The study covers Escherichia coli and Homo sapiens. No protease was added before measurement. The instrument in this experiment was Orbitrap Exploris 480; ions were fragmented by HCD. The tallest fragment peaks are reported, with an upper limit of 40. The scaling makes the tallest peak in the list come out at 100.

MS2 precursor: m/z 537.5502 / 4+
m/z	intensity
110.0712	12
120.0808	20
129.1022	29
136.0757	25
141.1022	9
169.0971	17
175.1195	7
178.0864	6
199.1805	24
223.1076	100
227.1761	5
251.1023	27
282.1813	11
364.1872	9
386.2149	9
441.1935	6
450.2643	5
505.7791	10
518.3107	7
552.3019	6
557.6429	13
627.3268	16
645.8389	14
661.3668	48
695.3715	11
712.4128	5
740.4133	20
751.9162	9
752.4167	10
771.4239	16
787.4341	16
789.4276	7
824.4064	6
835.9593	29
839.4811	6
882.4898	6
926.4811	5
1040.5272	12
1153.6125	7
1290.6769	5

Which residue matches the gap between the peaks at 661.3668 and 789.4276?
The residue matching the gap of 128.0608 is glutamine (Q), residue mass 128.0586.

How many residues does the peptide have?
Peptide length = 18 residues.

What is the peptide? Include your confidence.
- SYLLPAIVHINHQPFLER 99%

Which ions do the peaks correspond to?
175.12 is y1; 661.37 is y5; 789.43 is y6; 926.48 is y7; 1040.53 is y8; 1153.61 is y9; 1290.68 is y10; 645.84 is y10++; 695.37 is y11++; 751.92 is y12++; 787.43 is y13++; 835.96 is y14++; 557.64 is y14+++; 251.10 is b2; 364.19 is b3; 386.21 is y6-H2O++; 223.11 is a2; 141.10 is internal-PA-CO; 169.10 is internal-PA; 199.18 is internal-LL-CO; 227.18 is internal-LL; 282.18 is internal-LPA; 518.31 is internal-PAIVH; 110.07 is H immonium; 120.08 is F immonium; 136.08 is Y immonium; 752.42 is y12++ 13C

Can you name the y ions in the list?
y1, y5, y6, y7, y8, y9, y10, y11, y12, y13 and y14.

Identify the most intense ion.
Peak at m/z 223.1076, assigned a2: the first 2 residues (SY), charge 1+, minus CO.

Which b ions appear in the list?
b2 and b3.

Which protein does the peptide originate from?
Probable ATP-dependent RNA helicase DDX5 (DDX5, P17844, Homo sapiens), residues 147 to 164.